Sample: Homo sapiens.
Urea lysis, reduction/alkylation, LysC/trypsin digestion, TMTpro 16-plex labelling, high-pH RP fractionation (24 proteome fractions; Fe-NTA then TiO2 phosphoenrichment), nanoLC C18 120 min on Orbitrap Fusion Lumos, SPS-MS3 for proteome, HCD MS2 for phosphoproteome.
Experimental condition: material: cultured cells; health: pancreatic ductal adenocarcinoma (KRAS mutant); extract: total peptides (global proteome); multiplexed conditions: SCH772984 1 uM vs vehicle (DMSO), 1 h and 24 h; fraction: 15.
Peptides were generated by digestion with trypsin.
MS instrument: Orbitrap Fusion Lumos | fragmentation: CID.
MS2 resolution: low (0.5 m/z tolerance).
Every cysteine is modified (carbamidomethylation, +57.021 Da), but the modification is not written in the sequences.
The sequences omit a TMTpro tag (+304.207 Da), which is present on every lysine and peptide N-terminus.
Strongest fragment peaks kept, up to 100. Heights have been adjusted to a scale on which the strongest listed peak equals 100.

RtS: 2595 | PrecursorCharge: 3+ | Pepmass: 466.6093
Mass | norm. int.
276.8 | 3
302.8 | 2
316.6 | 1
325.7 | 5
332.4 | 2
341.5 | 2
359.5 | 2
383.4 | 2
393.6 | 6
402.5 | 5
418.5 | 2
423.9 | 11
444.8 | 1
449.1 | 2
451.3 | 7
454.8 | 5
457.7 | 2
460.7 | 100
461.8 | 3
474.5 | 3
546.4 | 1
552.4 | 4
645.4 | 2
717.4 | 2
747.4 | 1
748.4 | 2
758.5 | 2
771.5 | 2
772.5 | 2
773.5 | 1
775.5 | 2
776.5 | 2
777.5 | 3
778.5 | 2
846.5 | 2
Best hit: DSPLETK
Confidence in the match: 60%
Lower-ranked matches: PIDSETK (confidence 20%)
Different peptides fit this precursor.
Precursor neutral mass: 1396.806 Da
Identified fragments for the first candidate:
* 276.8 = y2++
* 423.9 = b5++
* 451.3 = y1
* 460.7 = precursor-H2O+++
* 474.5 = b6++
* 552.4 = y2
* 846.5 = b5